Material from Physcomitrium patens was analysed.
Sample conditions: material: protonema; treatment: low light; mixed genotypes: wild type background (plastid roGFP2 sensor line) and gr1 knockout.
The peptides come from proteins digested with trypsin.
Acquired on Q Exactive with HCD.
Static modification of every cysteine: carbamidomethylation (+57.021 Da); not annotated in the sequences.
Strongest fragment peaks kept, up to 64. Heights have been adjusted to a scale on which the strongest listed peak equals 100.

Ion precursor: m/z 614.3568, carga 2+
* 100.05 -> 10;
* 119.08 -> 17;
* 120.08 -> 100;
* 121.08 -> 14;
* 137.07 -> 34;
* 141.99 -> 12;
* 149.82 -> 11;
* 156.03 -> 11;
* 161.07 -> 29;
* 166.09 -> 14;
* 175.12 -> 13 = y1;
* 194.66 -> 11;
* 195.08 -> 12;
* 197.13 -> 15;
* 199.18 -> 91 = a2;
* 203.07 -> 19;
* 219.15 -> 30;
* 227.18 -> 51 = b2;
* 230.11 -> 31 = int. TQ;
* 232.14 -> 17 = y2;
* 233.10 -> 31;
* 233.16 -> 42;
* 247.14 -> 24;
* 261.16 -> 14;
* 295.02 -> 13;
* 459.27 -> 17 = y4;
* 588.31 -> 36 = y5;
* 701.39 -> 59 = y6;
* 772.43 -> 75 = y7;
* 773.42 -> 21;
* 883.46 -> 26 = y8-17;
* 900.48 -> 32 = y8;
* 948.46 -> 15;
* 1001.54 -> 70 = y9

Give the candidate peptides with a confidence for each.
ILTQAIENLGR (secure)

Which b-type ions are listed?
b2.

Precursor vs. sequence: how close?
The computed m/z is 614.3564; the error is therefore +0.6 ppm.

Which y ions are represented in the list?
y1, y2, y4, y5, y6, y7, y8 and y9.